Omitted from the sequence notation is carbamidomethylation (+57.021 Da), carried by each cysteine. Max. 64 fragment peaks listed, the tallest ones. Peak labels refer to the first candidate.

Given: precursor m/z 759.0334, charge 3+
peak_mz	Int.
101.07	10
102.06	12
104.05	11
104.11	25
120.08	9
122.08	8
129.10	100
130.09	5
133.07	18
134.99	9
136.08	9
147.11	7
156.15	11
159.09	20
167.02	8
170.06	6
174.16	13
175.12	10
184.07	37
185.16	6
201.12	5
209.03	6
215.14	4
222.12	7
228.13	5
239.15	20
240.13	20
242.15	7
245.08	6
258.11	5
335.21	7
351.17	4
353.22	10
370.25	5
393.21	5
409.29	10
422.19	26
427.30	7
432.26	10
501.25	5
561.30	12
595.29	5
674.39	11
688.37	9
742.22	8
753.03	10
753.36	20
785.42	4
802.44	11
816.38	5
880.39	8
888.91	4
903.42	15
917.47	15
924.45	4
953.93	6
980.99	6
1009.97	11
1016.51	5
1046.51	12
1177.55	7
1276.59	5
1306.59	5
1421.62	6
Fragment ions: {"101.07": "a1+", "102.06": "imm E", "104.05": "imm M", "129.10": "y1-H2O+", "130.09": "y1-NH3+", "147.11": "y1+", "239.15": "b2-H2O+", "240.13": "b2-NH3+", "353.22": "b3-NH3+", "370.25": "b3+", "393.21": "y6-NH3++", "432.26": "y3+", "561.30": "y4+", "674.39": "y5+", "753.03": "parent-H2O+++", "753.36": "parent-NH3+++", "785.42": "y6-NH3+", "802.44": "y6+", "880.39": "y14-NH3++", "888.91": "y14++", "917.47": "y7+", "1009.97": "y16++", "1046.51": "y8+", "1177.55": "y9+", "1306.59": "y10+", "1421.62": "y11+"}
Top hit: QKLEQNLDEMEDQLEREK
Chance of being right: 99%
Calculated monoisotopic mass: 2274.0798 Da; Precursor mass error: -0.6 ppm; Backbone bonds with an ion: 13 of 17; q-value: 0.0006; Measured neutral mass: 2274.078 Da

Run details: Origin (species): Macrostomum lignano. The sample: strain: DV1. Protease used: trypsin. Fragment spectra were generated by HCD and measured on Q Exactive.